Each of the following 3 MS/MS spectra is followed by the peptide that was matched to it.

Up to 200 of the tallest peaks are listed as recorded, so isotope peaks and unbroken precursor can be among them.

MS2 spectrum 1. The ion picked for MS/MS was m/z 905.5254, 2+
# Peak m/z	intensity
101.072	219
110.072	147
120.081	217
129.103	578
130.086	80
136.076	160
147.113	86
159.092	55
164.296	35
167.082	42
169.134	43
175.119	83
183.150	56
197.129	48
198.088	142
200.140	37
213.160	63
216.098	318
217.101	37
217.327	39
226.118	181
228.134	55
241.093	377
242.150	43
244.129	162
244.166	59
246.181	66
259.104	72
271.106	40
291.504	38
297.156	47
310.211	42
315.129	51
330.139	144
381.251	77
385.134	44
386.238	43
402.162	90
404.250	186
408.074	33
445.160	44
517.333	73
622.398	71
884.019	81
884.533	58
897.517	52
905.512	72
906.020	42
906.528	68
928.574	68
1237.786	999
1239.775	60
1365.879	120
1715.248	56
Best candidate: [+43.0058]-SQADKPVLAIQVLGTVK
ID confidence: very likely
Precursor error: +0.1 ppm
Intensity explained: 54%
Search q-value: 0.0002
Order not fixed by the main ion series: S1-Q2, P6-L8, A9-V12, G14-T15
What each peak is: Imm-Q at 101.072; y1-H2O at 129.103; y1-NH3 at 130.086; y1 at 147.113; b2-H2O at 241.093; y2 at 246.181; b2 at 259.104; int. PVL at 310.211; int. QAD at 315.129; b3 at 330.139; int. PVLA at 381.251; y4-H2O at 386.238; y4 at 404.250; b4 at 445.160; y5 at 517.333; y9 at 928.574; y12 at 1237.786; y13 at 1365.879

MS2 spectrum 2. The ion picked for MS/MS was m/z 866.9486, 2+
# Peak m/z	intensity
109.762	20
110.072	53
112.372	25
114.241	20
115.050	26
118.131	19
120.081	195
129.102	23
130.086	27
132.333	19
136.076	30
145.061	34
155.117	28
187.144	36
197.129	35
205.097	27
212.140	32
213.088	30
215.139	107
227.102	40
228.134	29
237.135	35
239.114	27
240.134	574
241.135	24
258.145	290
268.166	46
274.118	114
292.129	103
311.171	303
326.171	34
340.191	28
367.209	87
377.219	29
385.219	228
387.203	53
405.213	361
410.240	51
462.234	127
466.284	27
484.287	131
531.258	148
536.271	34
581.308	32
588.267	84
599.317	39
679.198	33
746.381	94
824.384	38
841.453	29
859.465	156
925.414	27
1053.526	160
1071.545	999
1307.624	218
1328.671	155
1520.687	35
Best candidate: [+43.0058]-TIFGSIPDIFDVHTK
ID confidence: very likely
Precursor error: -0.3 ppm
Intensity explained: 78%
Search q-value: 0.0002
Order not fixed by the main ion series: S5-I6, P7-D8, H13-K15
What each peak is: Imm-H at 110.072; Imm-F at 120.081; y1-H2O at 129.102; y1-NH3 at 130.086; b1 at 145.061; int. FG at 205.097; int. PD at 213.088; int. VH at 237.135; int. HT at 239.114; b2-H2O at 240.134; b2-H2O isotope at 241.135; b2 at 258.145; int. FGS-H2O at 274.118; int. FGS at 292.129; int. IPD at 326.171; y3-H2O at 367.209; a3 at 377.219; y3 at 385.219; b3-H2O at 387.203; b3 at 405.213; b4 at 462.234; y4 at 484.287; b5-H2O at 531.258; y9++ at 536.271; y5-H2O at 581.308; int. PDIFD at 588.267; y5 at 599.317; y6 at 746.381; y7-H2O at 841.453; y7 at 859.465; y9-H2O at 1053.526; y9 at 1071.545; y12 at 1328.671

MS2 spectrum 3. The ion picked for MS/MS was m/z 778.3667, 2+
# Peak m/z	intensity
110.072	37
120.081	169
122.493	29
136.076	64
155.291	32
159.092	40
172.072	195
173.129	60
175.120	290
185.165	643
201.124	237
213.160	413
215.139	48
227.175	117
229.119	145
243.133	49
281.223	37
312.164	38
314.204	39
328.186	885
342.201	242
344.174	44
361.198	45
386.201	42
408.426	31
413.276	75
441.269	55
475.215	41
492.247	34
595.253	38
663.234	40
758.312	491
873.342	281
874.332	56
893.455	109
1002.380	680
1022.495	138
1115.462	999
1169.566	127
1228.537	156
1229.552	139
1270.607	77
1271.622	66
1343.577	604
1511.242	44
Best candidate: VLDILEDYCMWR
ID confidence: near certain
Precursor error: -1.4 ppm
Intensity explained: 82%
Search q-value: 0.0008
Order not fixed by the main ion series: V1-L2
What each peak is: Imm-Y at 136.076; Imm-W at 159.092; y1 at 175.120; a2 at 185.165; int. LD-CO at 201.124; b2 at 213.160; int. LE-CO at 215.139; int. IL at 227.175; int. LD at 229.119; int. LE at 243.133; b3 at 328.186; int. LDI at 342.201; y2-NH3 at 344.174; y2 at 361.198; a4 at 413.276; b4 at 441.269; y3-NH3 at 475.215; y3 at 492.247; y4 at 595.253; y5 at 758.312; y6 at 873.342; y7 at 1002.380; y8 at 1115.462; y9 at 1228.537; y10 at 1343.577

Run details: The biological source of the sample is Homo sapiens. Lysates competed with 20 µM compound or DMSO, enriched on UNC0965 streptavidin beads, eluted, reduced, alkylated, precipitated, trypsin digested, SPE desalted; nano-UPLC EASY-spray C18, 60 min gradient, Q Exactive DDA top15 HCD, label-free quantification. Peptides were produced with trypsin as the protease. Data acquired on Q Exactive. Where isotope peaks gave a fragment's charge, it was converted to its singly charged m/z.